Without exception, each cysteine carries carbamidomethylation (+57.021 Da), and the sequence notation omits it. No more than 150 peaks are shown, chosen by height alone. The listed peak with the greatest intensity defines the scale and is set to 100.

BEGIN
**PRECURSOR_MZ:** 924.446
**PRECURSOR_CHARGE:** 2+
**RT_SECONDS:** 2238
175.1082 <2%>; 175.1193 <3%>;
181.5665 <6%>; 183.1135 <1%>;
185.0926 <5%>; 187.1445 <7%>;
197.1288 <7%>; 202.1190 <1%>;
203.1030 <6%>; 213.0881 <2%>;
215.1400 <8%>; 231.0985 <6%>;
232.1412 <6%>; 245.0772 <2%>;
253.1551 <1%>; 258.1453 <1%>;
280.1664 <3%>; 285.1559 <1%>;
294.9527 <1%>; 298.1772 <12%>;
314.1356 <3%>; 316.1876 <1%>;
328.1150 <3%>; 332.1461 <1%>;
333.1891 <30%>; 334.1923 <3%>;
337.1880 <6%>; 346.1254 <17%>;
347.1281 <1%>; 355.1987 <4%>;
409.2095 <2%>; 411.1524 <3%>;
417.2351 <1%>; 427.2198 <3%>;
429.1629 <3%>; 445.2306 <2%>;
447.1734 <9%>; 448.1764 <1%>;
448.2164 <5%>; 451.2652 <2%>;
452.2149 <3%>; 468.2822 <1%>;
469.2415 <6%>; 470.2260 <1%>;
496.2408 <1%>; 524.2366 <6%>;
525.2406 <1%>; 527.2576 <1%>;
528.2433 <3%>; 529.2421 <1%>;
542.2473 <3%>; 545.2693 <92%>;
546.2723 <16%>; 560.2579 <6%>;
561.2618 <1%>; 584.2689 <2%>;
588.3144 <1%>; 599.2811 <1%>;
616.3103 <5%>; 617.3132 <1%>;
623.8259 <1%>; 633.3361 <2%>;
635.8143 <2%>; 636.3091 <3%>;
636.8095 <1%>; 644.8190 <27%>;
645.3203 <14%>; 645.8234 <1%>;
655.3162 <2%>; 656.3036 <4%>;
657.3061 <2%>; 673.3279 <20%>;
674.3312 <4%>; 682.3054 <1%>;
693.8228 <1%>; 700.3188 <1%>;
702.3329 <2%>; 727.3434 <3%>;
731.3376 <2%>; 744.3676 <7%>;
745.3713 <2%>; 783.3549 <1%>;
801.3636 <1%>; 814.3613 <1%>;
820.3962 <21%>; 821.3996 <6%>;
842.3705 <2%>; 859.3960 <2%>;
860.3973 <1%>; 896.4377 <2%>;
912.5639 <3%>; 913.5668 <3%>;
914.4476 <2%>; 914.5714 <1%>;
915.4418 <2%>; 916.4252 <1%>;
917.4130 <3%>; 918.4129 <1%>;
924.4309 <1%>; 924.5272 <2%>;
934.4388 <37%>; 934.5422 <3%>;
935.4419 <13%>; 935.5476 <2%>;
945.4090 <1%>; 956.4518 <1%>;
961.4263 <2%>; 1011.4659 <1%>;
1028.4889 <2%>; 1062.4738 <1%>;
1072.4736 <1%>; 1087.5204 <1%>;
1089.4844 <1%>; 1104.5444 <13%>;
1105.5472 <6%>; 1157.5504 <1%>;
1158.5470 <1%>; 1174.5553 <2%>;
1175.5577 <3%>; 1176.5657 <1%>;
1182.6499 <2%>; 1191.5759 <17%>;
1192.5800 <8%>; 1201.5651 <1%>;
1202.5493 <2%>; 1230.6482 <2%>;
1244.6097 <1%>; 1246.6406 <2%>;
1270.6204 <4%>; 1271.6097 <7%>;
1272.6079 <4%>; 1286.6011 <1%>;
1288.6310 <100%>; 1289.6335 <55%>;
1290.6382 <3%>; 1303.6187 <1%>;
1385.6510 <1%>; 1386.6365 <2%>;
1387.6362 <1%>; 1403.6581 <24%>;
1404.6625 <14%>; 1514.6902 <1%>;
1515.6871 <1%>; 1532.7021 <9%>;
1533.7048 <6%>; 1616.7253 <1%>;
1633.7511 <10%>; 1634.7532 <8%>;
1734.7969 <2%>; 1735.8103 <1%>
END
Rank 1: ITTEDPSK[Acetyl]NFQPDTGR
How sure: very strong, 99%
Competing matches: -
Mods: acetylation on K8
Calculated mass: 1846.8697 Da
Precursor neutral mass: 1846.877 Da
Stretches of unproven order: none
Peak identities: 175.1193 [y1]; 232.1412 [y2]; 333.1891 [y3]; 448.2164 [y4]; 545.2693 [y5]; 673.3279 [y6]; 820.3962 [y7]; 934.4388 [y8]; 1104.5444 [y9]; 1191.5759 [y10]; 1288.6310 [y11]; 644.8190 [y11²⁺]; 1403.6581 [y12]; 702.3329 [y12²⁺]; 1532.7021 [y13]; 1633.7511 [y14]; 1734.7969 [y15]; 215.1400 [b2]; 316.1876 [b3]; 445.2306 [b4]; 560.2579 [b5]; 914.4476 [b8]; 1028.4889 [b9]; 1175.5577 [b10]; 1303.6187 [b11]; 527.2576 [y5-H2O]; 528.2433 [y5-NH3]; 655.3162 [y6-H2O]; 656.3036 [y6-NH3]; 916.4252 [y8-H2O]; 917.4130 [y8-NH3]; 1087.5204 [y9-NH3]; 1174.5553 [y10-NH3]; 1270.6204 [y11-H2O]; 1271.6097 [y11-NH3]; 635.8143 [y11-H2O²⁺]; 636.3091 [y11-NH3²⁺]; 1385.6510 [y12-H2O]; 1386.6365 [y12-NH3]; 693.8228 [y12-NH3²⁺]; 1514.6902 [y13-H2O]; 859.3960 [y15-NH3²⁺]; 197.1288 [b2-H2O]; 298.1772 [b3-H2O]; 427.2198 [b4-H2O]; 542.2473 [b5-H2O]; 896.4377 [b8-H2O]; 1011.4659 [b9-NH3]; 1157.5504 [b10-H2O]; 1286.6011 [b11-NH3]; 187.1445 [a2]; 417.2351 [a4]; 175.1082 [internal TT-CO]; 185.0926 [internal PS]; 203.1030 [internal TT]; 213.0881 [internal DP]; 231.0985 [internal TE]; 245.0772 [internal ED]; 258.1453 [internal SK[Acetyl]]; 285.1559 [internal K[Acetyl]N]; 314.1356 [internal PDT]; 328.1150 [internal TED-H2O]; 332.1461 [internal TTE]; 337.1880 [internal PSK[Acetyl]-H2O]; 346.1254 [internal TED]; 355.1987 [internal PSK[Acetyl]]; 429.1629 [internal EDPS]; 447.1734 [internal TTED]; 469.2415 [internal PSK[Acetyl]N]; 470.2260 [internal DPSK[Acetyl]]; 616.3103 [internal PSK[Acetyl]NF]; 744.3676 [internal PSK[Acetyl]NFQ]; 334.1923 [y3 iso1]; 347.1281 [internal TED iso1]; 448.1764 [internal TTED iso1]; 529.2421 [y5-NH3 iso1]; 546.2723 [y5 iso1]; 561.2618 [b5 iso1]; 617.3132 [internal PSK[Acetyl]NF iso1]; 636.8095 [y11-NH3²⁺ iso1]; 645.3203 [y11²⁺ iso1]; 645.8234 [y11²⁺ iso2]; 657.3061 [y6-NH3 iso1]; 674.3312 [y6 iso1]; 745.3713 [internal PSK[Acetyl]NFQ iso1]; 821.3996 [y7 iso1]; 918.4129 [y8-NH3 iso1]; 935.4419 [y8 iso1]; 1105.5472 [y9 iso1]; 1158.5470 [b10-H2O iso1]; 1176.5657 [b10 iso1]; 1192.5800 [y10 iso1]; 1272.6079 [y11-NH3 iso1]; 1289.6335 [y11 iso1]; 1290.6382 [y11 iso2]; 1387.6362 [y12-NH3 iso1]; 1404.6625 [y12 iso1]; 1515.6871 [y13-H2O iso1]; 1533.7048 [y13 iso1]; 1634.7532 [y14 iso1]; 1735.8103 [y15 iso1]

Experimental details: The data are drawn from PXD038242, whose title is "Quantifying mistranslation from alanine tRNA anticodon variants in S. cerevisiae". The sample derives from Saccharomyces cerevisiae. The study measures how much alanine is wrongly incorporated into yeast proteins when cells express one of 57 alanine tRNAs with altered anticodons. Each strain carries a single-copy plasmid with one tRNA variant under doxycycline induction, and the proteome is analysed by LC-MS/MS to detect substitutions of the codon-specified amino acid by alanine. Proteins were digested with trypsin. Acquisition: HCD on Orbitrap Eclipse.